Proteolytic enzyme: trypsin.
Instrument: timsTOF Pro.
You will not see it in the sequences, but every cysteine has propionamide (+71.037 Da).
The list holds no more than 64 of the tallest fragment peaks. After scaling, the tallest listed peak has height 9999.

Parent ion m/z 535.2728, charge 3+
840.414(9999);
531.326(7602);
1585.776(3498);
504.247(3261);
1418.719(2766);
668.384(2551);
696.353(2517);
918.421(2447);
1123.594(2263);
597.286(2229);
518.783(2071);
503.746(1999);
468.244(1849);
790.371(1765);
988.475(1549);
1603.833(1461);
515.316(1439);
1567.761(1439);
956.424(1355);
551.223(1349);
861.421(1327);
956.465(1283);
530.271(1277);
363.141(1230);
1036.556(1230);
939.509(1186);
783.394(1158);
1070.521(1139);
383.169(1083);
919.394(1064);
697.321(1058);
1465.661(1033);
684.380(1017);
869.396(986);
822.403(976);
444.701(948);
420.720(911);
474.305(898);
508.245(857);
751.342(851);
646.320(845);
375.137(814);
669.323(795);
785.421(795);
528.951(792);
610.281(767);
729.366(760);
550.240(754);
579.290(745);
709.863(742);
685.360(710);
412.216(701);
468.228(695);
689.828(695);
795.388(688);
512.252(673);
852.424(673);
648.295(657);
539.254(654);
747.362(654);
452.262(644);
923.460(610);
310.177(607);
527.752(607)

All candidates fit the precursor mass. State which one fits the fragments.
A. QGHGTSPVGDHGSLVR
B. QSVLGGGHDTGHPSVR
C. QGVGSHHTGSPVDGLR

Choice A (QGHGTSPVGDHGSLVR). Matched b and y ions stand at 10 for A, 0 for B and 2 for C.

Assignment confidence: 99%
Interpreted peaks:
* 363.141 = b4-NH3+
* 383.169 = HGTS internal
* 420.720 = y8++
* 474.305 = y4+
* 518.783 = y10++
* 531.326 = y5+
* 550.240 = b6-H2O+
* 551.223 = b6-NH3+
* 668.384 = y6+
* 709.863 = y14++
* 729.366 = y15-H2O++
* 919.394 = b10-NH3+
* 939.509 = y9+
* 1036.556 = y10+
* 1123.594 = y11+
* 1418.719 = y14+